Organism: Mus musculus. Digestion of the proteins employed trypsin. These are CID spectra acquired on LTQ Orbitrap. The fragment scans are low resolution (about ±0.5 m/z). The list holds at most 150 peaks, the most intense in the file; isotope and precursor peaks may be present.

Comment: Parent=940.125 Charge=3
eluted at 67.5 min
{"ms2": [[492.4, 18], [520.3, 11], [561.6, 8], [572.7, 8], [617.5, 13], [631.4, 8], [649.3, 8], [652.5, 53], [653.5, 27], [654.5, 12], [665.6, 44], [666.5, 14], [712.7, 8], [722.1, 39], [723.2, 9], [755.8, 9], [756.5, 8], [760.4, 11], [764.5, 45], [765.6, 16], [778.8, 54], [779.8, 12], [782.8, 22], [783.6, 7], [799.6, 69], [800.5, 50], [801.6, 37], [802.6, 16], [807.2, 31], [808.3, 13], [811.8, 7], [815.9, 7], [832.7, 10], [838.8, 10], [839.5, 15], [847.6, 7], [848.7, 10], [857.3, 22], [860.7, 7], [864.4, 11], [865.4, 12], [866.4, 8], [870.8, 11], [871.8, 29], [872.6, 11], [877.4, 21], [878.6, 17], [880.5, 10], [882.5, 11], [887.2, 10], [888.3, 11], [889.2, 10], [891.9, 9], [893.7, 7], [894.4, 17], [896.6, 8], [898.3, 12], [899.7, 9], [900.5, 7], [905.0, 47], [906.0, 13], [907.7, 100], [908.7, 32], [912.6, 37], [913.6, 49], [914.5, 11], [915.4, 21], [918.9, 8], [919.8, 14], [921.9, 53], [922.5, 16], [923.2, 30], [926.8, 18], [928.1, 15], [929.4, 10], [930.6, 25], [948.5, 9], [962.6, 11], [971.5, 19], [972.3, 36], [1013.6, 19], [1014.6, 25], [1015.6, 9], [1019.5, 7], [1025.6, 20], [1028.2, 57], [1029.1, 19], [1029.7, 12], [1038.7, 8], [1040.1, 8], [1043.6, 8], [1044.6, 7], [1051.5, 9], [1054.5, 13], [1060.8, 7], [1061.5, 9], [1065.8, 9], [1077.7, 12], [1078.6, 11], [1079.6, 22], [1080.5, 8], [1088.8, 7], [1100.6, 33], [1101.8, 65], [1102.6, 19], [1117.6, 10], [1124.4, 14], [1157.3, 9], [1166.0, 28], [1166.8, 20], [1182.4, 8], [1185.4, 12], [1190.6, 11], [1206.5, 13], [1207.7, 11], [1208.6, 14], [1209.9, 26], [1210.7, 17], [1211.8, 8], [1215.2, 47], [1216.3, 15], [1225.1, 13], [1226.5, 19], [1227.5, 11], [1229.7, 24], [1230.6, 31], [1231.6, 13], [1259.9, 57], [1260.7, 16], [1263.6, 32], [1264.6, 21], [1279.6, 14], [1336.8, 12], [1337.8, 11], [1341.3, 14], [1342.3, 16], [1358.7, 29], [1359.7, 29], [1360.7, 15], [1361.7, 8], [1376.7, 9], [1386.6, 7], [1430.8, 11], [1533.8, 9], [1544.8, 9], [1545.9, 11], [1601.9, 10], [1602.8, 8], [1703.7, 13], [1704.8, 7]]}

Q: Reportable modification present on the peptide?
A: No reportable modification.

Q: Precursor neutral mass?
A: Neutral mass = 3 × (m/z − 1.00728) = 2817.353 Da.

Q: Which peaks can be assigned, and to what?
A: 617.5 = y5 | 764.5 = y6 | 877.4 = y7 | 948.5 = y8 | 1077.7 = y9 | 1263.6 = y11 | 1376.7 = y12 | 838.8 = y15²⁺ | 1060.8 = y19²⁺ | 1259.9 = y23²⁺ | 1341.3 = y24²⁺ | 665.6 = b12²⁺ | 722.1 = b13²⁺ | 778.8 = b14²⁺ | 971.5 = b18²⁺ | 1028.2 = b19²⁺ | 1101.8 = b20²⁺ | 1215.2 = b22²⁺ | 1336.8 = b24²⁺ | 807.2 = b15²⁺ or y22³⁺ | 765.6 = y6+i | 1264.6 = y11+i

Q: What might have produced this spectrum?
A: {"HYVGELYSHGADLLGEEAIFQVQDK": "99%"}

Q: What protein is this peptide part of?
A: Rab3 GTPase-activating protein non-catalytic subunit (Rab3gap2, Q8BMG7), residues 1248 to 1272.

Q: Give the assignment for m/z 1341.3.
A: The peak at m/z 1341.3 is the ion y24²⁺, which here means the last 24 residues (YVGELYSHGADLLGEEAIFQVQDK), charge 2+.

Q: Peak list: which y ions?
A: y5, y6, y7, y8, y9, y11, y12, y15, y19, y23 and y24.

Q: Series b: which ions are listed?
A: b12, b13, b14, b18, b19, b20, b22 and b24.